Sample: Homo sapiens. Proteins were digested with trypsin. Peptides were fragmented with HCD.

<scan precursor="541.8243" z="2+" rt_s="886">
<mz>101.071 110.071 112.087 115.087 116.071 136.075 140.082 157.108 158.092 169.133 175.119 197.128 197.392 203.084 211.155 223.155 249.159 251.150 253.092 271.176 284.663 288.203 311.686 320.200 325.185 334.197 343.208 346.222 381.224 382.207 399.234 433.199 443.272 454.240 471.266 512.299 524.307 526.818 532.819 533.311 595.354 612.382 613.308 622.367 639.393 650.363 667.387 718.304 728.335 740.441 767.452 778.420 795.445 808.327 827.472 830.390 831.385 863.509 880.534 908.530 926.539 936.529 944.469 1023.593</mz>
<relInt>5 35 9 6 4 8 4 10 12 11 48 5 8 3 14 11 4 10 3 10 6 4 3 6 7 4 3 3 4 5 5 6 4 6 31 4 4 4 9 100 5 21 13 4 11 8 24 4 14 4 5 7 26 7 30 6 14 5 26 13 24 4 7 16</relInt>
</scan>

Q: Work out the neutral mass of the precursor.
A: A neutral mass of 1081.634 Da follows from (m/z − 1.00728) × 2.

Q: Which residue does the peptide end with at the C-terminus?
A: R (arginine).

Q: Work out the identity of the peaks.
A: Imm-Q (101.07) | Imm-R-NH3 (112.09) | y1-H2O+ (157.11) | y1-NH3+ (158.09) | internal PV-CO (169.13) | y1+ (175.12) | internal PV (197.13) | y2-NH3+ (271.18) | b5++ (284.66) | y2+ (288.20) | internal QPV (325.19) | b6++ (334.20) | b3+ (343.21) | y3-NH3+ (399.23) | a4+ (443.27) | b4-NH3+ (454.24) | b4+ (471.27) | prec-H2O++ (532.82) | prec-NH3++ (533.31) | y5-NH3+ (595.35) | y5+ (612.38) | a6+ (639.39) | b6-NH3+ (650.36) | b6+ (667.39) | y6+ (740.44) | a7+ (767.45) | b7-NH3+ (778.42) | b7+ (795.45) | y7+ (827.47) | a8+ (880.53) | b8+ (908.53) | y8+ (926.54)

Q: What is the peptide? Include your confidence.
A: RVSQPVQLR
Reliability: almost certain, 99%

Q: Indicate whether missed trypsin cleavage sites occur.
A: 1 (after R1).

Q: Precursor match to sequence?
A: theoretical_mz=541.8251; error=-1.5 ppm.

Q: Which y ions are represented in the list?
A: y1, y2, y5, y6, y7 and y8.